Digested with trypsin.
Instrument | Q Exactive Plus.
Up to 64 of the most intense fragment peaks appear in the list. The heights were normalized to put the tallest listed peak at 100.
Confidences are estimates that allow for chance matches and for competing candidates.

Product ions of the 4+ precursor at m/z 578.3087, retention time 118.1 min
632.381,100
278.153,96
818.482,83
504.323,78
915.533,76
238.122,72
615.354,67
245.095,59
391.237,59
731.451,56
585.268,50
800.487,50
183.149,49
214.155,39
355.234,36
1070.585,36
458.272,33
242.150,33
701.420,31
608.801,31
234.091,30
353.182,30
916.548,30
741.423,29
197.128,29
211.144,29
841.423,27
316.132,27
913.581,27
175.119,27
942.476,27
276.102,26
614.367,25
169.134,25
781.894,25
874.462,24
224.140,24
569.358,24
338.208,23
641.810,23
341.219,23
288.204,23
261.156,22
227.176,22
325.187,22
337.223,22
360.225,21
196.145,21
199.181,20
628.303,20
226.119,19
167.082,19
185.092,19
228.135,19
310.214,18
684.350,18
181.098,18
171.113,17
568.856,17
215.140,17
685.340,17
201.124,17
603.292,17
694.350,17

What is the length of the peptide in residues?
A total of 21 residues.

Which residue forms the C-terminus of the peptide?
Lysine (K).

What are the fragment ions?
183.149 → a2
211.144 → b2
278.153 → y2
316.132 → internal PM[+15.9949]A
341.219 → internal VQL
355.234 → internal QLL
391.237 → y3
458.272 → y8++
504.323 → y4
585.268 → b6-H2O
615.354 → y5-NH3
632.381 → y5
641.810 → b12++
731.451 → y6
818.482 → y7
915.533 → y8

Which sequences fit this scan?
LPM[+15.9949]ASSLEHGKDLPSVQLLMK (confident)

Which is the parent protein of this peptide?
Spectrin beta chain (Sptbn2, Q68FG2), residues 1508 to 1528.

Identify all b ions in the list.
b2 and b12.